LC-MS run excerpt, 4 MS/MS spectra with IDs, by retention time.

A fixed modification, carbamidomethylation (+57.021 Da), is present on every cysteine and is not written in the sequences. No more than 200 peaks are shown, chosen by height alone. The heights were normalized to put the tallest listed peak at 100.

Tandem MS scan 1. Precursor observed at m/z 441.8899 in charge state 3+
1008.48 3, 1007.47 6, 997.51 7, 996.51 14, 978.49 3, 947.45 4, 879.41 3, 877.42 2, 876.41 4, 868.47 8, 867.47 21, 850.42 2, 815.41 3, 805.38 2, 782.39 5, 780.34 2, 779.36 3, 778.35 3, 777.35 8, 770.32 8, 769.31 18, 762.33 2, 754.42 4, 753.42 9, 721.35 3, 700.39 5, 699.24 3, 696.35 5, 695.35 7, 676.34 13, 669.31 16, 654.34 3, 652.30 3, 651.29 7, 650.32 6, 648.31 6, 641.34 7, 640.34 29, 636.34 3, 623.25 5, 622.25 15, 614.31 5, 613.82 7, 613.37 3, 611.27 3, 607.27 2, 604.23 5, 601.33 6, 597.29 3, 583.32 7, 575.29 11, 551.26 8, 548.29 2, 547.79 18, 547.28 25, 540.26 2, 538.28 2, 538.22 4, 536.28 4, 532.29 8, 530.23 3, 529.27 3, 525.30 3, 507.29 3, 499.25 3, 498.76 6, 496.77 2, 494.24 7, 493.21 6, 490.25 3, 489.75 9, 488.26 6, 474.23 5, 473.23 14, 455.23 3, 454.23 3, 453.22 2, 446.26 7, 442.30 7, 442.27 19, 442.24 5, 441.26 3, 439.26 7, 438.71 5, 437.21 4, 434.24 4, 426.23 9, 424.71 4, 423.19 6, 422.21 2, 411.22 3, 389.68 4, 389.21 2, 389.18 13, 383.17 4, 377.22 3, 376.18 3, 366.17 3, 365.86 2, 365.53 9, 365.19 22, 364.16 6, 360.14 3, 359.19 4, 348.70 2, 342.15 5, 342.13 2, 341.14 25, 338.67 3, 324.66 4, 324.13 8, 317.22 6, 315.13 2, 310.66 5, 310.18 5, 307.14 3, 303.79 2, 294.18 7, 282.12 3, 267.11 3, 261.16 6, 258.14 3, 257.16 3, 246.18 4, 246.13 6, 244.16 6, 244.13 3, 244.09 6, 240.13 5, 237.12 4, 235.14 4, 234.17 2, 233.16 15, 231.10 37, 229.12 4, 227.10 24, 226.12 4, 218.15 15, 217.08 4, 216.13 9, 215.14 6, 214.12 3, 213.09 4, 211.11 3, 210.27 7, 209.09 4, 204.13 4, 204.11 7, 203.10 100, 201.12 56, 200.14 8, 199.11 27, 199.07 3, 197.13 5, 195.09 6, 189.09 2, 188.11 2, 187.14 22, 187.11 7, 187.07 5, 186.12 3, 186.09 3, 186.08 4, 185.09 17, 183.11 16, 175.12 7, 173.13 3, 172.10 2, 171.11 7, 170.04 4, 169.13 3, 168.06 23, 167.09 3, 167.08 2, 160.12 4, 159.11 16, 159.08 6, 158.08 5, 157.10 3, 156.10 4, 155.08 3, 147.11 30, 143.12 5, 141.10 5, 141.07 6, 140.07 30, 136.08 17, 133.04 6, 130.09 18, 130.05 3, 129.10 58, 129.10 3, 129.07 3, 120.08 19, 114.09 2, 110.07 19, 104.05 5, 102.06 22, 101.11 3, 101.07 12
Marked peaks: 147.11 = y1 +K | 218.15 = y2 +A | 317.22 = y3 +V | 159.11 = y3(2+) | 446.26 = y4 +E | 583.32 = y5 +H | 640.34 = y6 +G | 753.42 = y7 +I | 377.22 = y7(2+) | 867.47 = y8 +N | 434.24 = y8(2+) | 996.51 = y9 +E | 498.76 = y9(2+) | 547.28 = y10(2+) +P | 365.19 = y10(3+) | 231.10 = b2 +TE | 129.10 = y1-18 | 130.09 = y1-17 | 200.14 = y2-18 | 201.12 = y2-17 | 978.49 = y9-18 | 489.75 = y9-18(2+) | 538.28 = y10-18(2+) | 213.09 = b2-18 | 203.10 = a2 | 324.13 = int(GHE) | 341.14 = int(PEN) | 366.17 = int(HEV) | 422.21 = int(NIGH) | 423.19 = int(GHEV) | 437.21 = int(IGHE) | 454.23 = int(PENI) | 648.31 = int(PENIGH) | 101.11 = K immonium | 102.06 = E immonium | 110.07 = H immonium | 204.11 = a2 M+1 | 342.15 = int(PEN) M+1 | 365.53 = y10(3+) M+1 | 365.86 = y10(3+) M+2 | 499.25 = y9(2+) M+1 | 547.79 = y10(2+) M+1 | 548.29 = y10(2+) M+2 | 641.34 = y6 M+1 | 754.42 = y7 M+1 | 868.47 = y8 M+1 | 997.51 = y9 M+1
Top candidate: TEPENIGHEVAK (0.99)
Modified residues: none | Molecular formula: C56H90N16O21 | Error: +0.9 ppm | Explained intensity: 43%

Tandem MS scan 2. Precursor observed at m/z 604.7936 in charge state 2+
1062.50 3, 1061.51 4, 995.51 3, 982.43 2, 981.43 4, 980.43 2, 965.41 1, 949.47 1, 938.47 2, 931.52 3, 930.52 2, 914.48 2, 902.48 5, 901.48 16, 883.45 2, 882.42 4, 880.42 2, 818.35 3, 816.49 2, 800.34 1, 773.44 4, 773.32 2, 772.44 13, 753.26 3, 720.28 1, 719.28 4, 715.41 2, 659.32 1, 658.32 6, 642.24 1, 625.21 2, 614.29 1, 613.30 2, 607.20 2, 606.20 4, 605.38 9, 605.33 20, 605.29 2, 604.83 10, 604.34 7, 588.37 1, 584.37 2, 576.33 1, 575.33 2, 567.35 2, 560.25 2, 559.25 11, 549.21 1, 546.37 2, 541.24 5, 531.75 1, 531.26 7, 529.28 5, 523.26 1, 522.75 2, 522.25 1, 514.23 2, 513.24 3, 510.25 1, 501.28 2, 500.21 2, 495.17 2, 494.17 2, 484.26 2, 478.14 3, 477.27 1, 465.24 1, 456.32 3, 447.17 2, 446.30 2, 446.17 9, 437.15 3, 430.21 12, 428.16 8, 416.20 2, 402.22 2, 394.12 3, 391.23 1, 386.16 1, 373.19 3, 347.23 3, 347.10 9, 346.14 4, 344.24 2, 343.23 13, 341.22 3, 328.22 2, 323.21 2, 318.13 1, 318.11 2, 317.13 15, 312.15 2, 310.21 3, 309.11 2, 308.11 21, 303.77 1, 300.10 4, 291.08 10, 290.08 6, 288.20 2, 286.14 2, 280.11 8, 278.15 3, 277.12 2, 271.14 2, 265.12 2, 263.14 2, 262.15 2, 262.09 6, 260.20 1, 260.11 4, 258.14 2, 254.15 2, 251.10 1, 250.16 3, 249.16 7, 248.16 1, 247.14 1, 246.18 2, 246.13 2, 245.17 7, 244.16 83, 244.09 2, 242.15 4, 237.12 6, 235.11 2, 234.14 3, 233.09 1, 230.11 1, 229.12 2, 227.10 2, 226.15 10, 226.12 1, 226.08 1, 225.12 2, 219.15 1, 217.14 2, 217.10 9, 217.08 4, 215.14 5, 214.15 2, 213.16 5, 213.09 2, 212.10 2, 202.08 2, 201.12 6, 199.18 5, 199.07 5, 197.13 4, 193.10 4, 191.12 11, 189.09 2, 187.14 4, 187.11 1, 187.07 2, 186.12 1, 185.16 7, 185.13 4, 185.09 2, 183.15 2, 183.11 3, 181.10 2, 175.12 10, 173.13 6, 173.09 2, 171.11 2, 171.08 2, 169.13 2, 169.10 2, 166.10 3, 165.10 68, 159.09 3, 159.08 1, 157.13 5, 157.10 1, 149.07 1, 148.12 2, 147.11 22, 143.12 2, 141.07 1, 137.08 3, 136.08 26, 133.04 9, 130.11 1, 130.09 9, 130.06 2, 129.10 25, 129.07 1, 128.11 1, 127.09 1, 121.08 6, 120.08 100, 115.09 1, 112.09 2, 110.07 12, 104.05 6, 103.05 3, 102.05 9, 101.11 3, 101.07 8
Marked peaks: 147.11 = y1 +K | 244.16 = y2 +P | 343.23 = y3 +V | 456.32 = y4 +I | 584.37 = y5 +Q | 715.41 = y6 +M | 772.44 = y7 +G | 901.48 = y8 +E | 1061.51 = y9 +C | 531.26 = y9(2+) | 308.11 = b2 +FC | 437.15 = b3 +E | 494.17 = b4 +G | 625.21 = b5 +M | 753.26 = b6 +Q | 129.10 = y1-18 | 130.09 = y1-17 | 226.15 = y2-18 | 567.35 = y5-17 | 522.25 = y9-18(2+) | 522.75 = y9-17(2+) | 280.11 = a2 | 300.10 = int(EGM-18) | 310.21 = int(IVP) | 317.13 = int(GMQ) | 318.11 = int(EGM) | 341.22 = int(QIV) | 347.10 = int(CEG) | 373.19 = int(MQI) | 430.21 = int(GMQI) | 446.17 = int(EGMQ) | 478.14 = int(CEGM) | 101.07 = Q immonium | 101.11 = K immonium | 102.05 = E immonium | 104.05 = M immonium | 120.08 = F immonium | 133.04 = C(cam) immonium | 121.08 = F immonium M+1 | 130.11 = y1-18 M+1 | 148.12 = y1 M+1 | 245.17 = y2 M+1 | 309.11 = b2 M+1 | 318.13 = int(GMQ) M+1 | 344.24 = y3 M+1 | 447.17 = int(EGMQ) M+1 | 531.75 = y9(2+) M+1 | 773.44 = y7 M+1 | 902.48 = y8 M+1 | 1062.50 = y9 M+1
Top candidate: FCEGMQIVPK (0.99)
Modified residues: only the fixed ones | Molecular formula: C53H85N13O15S2 | Error: -0.3 ppm | Explained intensity: 47%

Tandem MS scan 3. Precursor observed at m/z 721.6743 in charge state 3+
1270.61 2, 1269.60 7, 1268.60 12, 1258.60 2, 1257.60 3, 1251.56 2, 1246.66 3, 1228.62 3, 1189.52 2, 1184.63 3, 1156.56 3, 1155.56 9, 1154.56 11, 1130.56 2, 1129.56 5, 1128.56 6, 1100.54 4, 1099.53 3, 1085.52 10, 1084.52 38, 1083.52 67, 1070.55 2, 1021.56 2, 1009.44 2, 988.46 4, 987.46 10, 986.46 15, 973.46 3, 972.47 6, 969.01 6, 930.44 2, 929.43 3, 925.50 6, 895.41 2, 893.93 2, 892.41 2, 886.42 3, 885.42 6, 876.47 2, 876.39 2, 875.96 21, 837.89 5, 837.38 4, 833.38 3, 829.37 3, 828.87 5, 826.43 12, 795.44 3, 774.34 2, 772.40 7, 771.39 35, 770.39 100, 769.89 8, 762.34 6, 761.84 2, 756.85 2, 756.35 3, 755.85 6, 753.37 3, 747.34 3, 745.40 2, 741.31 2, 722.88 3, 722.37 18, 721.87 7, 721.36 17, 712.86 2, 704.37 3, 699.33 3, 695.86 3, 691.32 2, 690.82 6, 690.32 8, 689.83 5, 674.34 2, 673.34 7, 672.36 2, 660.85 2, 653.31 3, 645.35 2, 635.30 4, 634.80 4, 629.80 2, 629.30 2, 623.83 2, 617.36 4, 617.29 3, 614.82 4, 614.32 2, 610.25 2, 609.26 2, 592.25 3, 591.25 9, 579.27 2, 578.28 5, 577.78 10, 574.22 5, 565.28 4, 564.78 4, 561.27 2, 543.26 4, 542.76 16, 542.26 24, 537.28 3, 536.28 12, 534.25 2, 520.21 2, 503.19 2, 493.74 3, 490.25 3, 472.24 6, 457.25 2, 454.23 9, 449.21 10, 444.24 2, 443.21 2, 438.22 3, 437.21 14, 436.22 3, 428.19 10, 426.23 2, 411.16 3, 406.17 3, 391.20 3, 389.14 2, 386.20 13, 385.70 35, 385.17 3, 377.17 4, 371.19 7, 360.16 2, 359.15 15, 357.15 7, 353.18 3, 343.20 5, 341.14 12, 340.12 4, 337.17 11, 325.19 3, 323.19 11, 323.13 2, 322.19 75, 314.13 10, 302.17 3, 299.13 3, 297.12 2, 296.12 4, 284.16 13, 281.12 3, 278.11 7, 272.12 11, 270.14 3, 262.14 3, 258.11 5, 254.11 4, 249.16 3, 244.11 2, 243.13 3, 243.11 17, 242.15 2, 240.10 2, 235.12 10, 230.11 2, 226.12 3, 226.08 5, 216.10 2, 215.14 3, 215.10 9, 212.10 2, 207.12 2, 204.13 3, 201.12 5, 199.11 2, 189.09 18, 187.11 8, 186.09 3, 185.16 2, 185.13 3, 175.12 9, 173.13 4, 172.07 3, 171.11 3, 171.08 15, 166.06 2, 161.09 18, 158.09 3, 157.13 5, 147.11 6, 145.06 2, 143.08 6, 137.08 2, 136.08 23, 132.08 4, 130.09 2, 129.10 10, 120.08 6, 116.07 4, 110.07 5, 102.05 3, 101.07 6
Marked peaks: 175.12 = y1 +R | 322.19 = y2 +F | 437.21 = y3 +D | 536.28 = y4 +V | 673.34 = y5 +H | 337.17 = y5(2+) | 770.39 = y6 +P | 385.70 = y6(2+) | 885.42 = y7 +D | 443.21 = y7(2+) | 986.46 = y8 +T | 493.74 = y8(2+) | 1083.52 = y9 +P | 542.26 = y9(2+) | 1154.56 = y10 +A | 577.78 = y10(2+) | 1268.60 = y11 +N | 634.80 = y11(2+) | 755.85 = y13(2+) +NQ | 837.38 = y14(2+) +Y | 893.93 = y15(2+) +L | 189.09 = b2 +TS | 377.17 = b4 +TS | 490.25 = b5 +L | 653.31 = b6 +Y | 895.41 = b8 +NQ | 158.09 = y1-17 | 753.37 = y6-17 | 1251.56 = y11-17 | 689.83 = y12-18(2+) | 690.32 = y12-17(2+) | 747.34 = y13-17(2+) | 828.87 = y14-17(2+) | 171.08 = b2-18 | 272.12 = b3-18 | 359.15 = b4-18 | 472.24 = b5-18 | 635.30 = b6-18 | 161.09 = a2 | 262.14 = a3 | 171.11 = int(PT-28) | 173.13 = int(SL-28) | 186.09 = int(NA) | 187.11 = int(VD-28) | 199.11 = int(PT) | 201.12 = int(SL) | 207.12 = int(PH-28) | 215.10 = int(VD) | 235.12 = int(PH) | 243.11 = int(NQ) | 270.14 = int(APT) | 278.11 = int(YN) | 284.16 = int(TSL-18) | 296.12 = int(PTD-18) | 302.17 = int(TSL) | 314.13 = int(PTD) | 357.15 = int(NQN) | 385.17 = int(APTD) | 391.20 = int(LYN) | 406.17 = int(YNQ) | 428.19 = int(NQNA) | 449.21 = int(DPHV) | 520.21 = int(YNQN) | 101.07 = Q immonium | 110.07 = H immonium | 120.08 = F immonium | 136.08 = Y immonium | 137.08 = Y immonium M+1 | 244.11 = int(NQ) M+1 | 323.19 = y2 M+1 | 360.16 = b4-18 M+1 | 386.20 = y6(2+) M+1 | 438.22 = y3 M+1 | 537.28 = y4 M+1 | 542.76 = y9(2+) M+1 | 543.26 = y9(2+) M+2 | 578.28 = y10(2+) M+1 | 674.34 = y5 M+1 | 690.82 = y12-17(2+) M+1 | 691.32 = y12-17(2+) M+2 | 756.35 = y13(2+) M+1 | 756.85 = y13(2+) M+2 | 771.39 = y6 M+1 | 772.40 = y6 M+2 | 829.37 = y14-17(2+) M+1 | 837.89 = y14(2+) M+1 | 886.42 = y7 M+1 | 987.46 = y8 M+1 | 988.46 = y8 M+2 | 1084.52 = y9 M+1 | 1085.52 = y9 M+2 | 1155.56 = y10 M+1 | 1156.56 = y10 M+2 | 1269.60 = y11 M+1 | 1270.61 = y11 M+2
Top candidate: TSTSLYNQNAPTDPHVDFR (0.99)
Modified residues: none | Molecular formula: C93H139N27O33 | Error: -0.8 ppm | Explained intensity: 70%

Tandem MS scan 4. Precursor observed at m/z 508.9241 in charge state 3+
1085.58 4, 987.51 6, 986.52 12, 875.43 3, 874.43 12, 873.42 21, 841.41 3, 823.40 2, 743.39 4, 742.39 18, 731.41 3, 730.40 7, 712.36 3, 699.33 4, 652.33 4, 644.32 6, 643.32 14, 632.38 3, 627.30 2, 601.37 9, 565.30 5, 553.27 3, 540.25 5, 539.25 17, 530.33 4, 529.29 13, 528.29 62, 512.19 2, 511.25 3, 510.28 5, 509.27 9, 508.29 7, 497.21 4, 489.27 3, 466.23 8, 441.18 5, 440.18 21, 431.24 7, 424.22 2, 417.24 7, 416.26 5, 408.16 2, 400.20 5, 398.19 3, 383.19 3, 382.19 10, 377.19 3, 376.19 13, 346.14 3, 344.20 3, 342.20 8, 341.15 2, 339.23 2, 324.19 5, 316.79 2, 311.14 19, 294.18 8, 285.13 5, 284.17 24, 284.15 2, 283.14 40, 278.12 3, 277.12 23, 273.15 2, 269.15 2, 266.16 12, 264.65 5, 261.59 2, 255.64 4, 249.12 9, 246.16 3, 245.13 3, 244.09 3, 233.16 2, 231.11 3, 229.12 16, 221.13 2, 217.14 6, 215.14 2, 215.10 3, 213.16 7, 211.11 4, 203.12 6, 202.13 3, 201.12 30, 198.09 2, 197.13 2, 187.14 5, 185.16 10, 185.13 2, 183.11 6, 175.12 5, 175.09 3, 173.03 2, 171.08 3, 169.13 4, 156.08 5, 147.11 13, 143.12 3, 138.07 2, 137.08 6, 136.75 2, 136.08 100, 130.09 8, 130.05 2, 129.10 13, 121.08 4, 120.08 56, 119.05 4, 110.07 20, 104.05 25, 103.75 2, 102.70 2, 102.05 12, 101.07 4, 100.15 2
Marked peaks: 147.11 = y1 +K | 284.17 = y2 +H | 431.24 = y3 +F | 528.29 = y4 +P | 264.65 = y4(2+) | 643.32 = y5 +D | 742.39 = y6 +V | 873.42 = y7 +M | 986.52 = y8 +I | 1085.58 = y9 +V | 311.14 = b2 +YF | 440.18 = b3 +E | 539.25 = b4 +V | 652.33 = b5 +I | 129.10 = y1-18 | 130.09 = y1-17 | 266.16 = y2-18 | 510.28 = y4-18 | 283.14 = a2 | 511.25 = a4 | 185.16 = int(VI-28) | 201.12 = int(EV-28) | 203.12 = int(MV-28) | 211.11 = int(EV-18) | 213.16 = int(VI) | 215.10 = int(VD) | 217.14 = int(IM-28) | 229.12 = int(EV) | 231.11 = int(MV) | 245.13 = int(IM) | 249.12 = int(FE-28) | 277.12 = int(FE) | 285.13 = int(FH) | 324.19 = int(EVI-18) | 342.20 = int(EVI) | 344.20 = int(VIM) | 346.14 = int(MVD) | 376.19 = int(FEV) | 382.19 = int(PFH) | 489.27 = int(FEVI) | 497.21 = int(DPFH) | 102.05 = E immonium | 104.05 = M immonium | 110.07 = H immonium | 120.08 = F immonium | 136.08 = Y immonium | 121.08 = F immonium M+1 | 137.08 = Y immonium M+1 | 202.13 = int(EV-28) M+1 | 278.12 = int(FE) M+1 | 284.15 = a2 M+1 | 377.19 = int(FEV) M+1 | 383.19 = int(PFH) M+1 | 441.18 = b3 M+1 | 529.29 = y4 M+1 | 540.25 = b4 M+1 | 644.32 = y5 M+1 | 743.39 = y6 M+1 | 874.43 = y7 M+1 | 875.43 = y7 M+2
Top candidate: YFEVIMVDPFHK (0.99)
Modified residues: none | Molecular formula: C74H105N15O18S | Error: +1.4 ppm | Explained intensity: 79%

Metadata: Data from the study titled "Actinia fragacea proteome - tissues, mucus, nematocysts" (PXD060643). The sample was prepared from Actinia fragacea. The sample: material: nematocysts; extract: SDT buffer protein extract, trypsin digest. The protease used was trypsin. For these measurements the instrument was Q Exactive HF.